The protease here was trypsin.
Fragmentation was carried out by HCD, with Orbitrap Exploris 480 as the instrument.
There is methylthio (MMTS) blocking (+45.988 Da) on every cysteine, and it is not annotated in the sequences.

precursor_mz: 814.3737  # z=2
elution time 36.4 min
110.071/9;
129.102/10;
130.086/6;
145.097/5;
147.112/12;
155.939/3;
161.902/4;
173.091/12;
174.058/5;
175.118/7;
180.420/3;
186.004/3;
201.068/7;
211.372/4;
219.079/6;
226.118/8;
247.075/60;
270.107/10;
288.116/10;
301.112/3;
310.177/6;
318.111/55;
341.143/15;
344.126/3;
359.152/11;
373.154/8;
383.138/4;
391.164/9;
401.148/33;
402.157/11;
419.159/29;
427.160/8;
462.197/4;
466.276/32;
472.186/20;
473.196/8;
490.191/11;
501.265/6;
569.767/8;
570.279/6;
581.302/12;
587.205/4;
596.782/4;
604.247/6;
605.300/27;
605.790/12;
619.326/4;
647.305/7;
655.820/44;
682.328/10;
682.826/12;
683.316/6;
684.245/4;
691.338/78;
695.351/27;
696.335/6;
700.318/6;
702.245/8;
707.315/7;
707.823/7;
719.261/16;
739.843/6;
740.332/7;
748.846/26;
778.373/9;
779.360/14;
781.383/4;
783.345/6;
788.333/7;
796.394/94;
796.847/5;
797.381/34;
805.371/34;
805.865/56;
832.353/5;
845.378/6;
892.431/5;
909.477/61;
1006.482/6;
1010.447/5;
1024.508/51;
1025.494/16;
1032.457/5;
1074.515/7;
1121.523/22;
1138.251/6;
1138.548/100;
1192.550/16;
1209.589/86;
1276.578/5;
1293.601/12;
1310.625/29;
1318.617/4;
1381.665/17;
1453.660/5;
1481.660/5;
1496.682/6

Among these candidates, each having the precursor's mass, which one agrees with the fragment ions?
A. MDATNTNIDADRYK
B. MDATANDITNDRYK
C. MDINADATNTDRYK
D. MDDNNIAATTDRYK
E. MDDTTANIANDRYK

The answer is B.

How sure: 99%
Marked peaks: 129.102: y1-H2O | 130.086: y1-NH3 | 145.097: AT-CO internal | 147.112: y1 | 173.091: AT internal | 219.079: a2 | 247.075: b2 | 270.107: DAT-H2O internal | 288.116: DAT internal | 301.112: AND internal | 310.177: y2 | 318.111: b3 | 391.164: a4 | 401.148: b4-H2O | 419.159: b4 | 466.276: y3 | 472.186: b5-H2O | 490.191: b5 | 569.767: y9^2 | 581.302: y4 | 587.205: b6-NH3 | 596.782: y10-NH3^2 | 604.247: b6 | 605.300: y10^2 | 647.305: y11-NH3^2 | 655.820: y11^2 | 682.328: y12-H2O^2 | 682.826: y12-NH3^2 | 691.338: y12^2 | 695.351: y5 | 702.245: b7-NH3 | 719.261: b7 | 739.843: y13-H2O^2 | 740.332: y13-NH3^2 | 748.846: y13^2 | 778.373: y6-H2O | 779.360: y6-NH3 | 796.394: y6 | 805.371: parent-H2O^2 | 805.865: parent-NH3^2 | 832.353: b8 | 909.477: y7 | 1006.482: y8-H2O | 1024.508: y8 | 1121.523: y9-NH3 | 1138.548: y9 | 1192.550: y10-NH3 | 1209.589: y10 | 1293.601: y11-NH3 | 1310.625: y11 | 1381.665: y12 | 1481.660: b13 | 1496.682: y13